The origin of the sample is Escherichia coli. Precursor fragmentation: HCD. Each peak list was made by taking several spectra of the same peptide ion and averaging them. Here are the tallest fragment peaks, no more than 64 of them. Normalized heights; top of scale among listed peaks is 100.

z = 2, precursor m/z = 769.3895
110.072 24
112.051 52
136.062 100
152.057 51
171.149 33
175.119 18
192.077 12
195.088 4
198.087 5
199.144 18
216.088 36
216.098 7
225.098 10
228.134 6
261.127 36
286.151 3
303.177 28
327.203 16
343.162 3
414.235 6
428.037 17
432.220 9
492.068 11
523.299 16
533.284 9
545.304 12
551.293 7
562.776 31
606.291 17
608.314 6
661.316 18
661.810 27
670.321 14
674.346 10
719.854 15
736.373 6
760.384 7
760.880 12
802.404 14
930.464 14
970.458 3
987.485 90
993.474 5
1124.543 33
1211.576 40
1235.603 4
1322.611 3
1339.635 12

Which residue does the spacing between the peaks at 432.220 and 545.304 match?
A difference of 113.084 is observed; it matches leucine or isoleucine (L/I), residue mass 113.084.

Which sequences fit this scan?
VVQSHGQQELEGAR
Match probability: 99%

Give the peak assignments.
immonium H 110.072; a2 171.149; y1 175.119; internal HG 195.088; internal QS-H2O 198.087; b2 199.144; internal QS 216.098; internal SH 225.098; internal VQ 228.134; y3-NH3 286.151; y3 303.177; b3 327.203; b4 414.235; y4 432.220; a5 523.299; b5-H2O 533.284; y5 545.304; b5 551.293; y10^2 562.776; y11^2 606.291; b6 608.314; y12-H2O^2 661.316; y12-NH3^2 661.810; y12^2 670.321; y6 674.346; y13^2 719.854; b7 736.373; prec-H2O^2 760.384; prec-NH3^2 760.880; y7 802.404; y8 930.464; y9-NH3 970.458; y9 987.485; b9 993.474; y10 1124.543; y11 1211.576; b11 1235.603; y12-NH3 1322.611; y12 1339.635

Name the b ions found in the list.
b2, b3, b4, b5, b6, b7, b9 and b11.